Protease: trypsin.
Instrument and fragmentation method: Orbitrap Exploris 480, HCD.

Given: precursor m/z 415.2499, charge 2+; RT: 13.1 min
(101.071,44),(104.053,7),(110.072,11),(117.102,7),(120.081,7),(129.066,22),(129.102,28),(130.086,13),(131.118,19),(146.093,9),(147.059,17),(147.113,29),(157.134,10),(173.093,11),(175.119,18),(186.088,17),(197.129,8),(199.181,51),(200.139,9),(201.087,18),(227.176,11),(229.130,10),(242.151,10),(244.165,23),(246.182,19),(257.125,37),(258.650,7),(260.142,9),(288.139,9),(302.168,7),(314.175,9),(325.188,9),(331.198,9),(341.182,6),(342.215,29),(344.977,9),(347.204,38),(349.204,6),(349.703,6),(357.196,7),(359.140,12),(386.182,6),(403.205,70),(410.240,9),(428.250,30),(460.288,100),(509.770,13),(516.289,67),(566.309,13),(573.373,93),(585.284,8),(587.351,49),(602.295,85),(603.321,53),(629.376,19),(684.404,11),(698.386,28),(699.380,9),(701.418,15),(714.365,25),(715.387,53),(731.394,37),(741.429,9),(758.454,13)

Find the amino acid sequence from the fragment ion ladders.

Charge 2+ and m/z 415.2499 put the neutral mass of the precursor at 828.485 Da.

With water plus a proton (19.018) as the starting point, the y ladder from the C-terminus reads:
y1 175.119: +156.101 = R
y3 347.204: +172.085 = perhaps A + T (order unknown)
y4 460.288: +113.084 = L/I
y5 573.373: +113.085 = L/I
y7 758.454: +185.081 = perhaps A + N, or G + Q (order unknown)
Gap from the last y ion to MH+: 71.04 = A

b series, read from the N-terminus, beginning at a proton (1.007):
b 129.066: +128.059 = perhaps Q, or A + G (order unknown)
b 257.125: +128.059 = Q

Given the precursor mass, the b ion at 129.066 and the y ion at 758.454 break bonds that are 57.02 apart: G

The steps fix AGQLL[172.085 Da]R, where a mass stands for residues that they leave open. Read L as L or I.

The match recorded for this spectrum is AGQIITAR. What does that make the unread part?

172.085 = TA (calculated 172.085)
Total: 828.482 Da calculated, 828.485 Da from the precursor.

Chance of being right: 99%
Assigned peaks: 101.071 [a2], 129.066 [b2], 175.119 [y1], 229.130 [a3], 257.125 [b3], 342.215 [y6-H2O(2+)], 347.204 [y3], 460.288 [y4], 573.373 [y5], 684.404 [y6-NH3], 741.429 [y7-NH3], 758.454 [y7]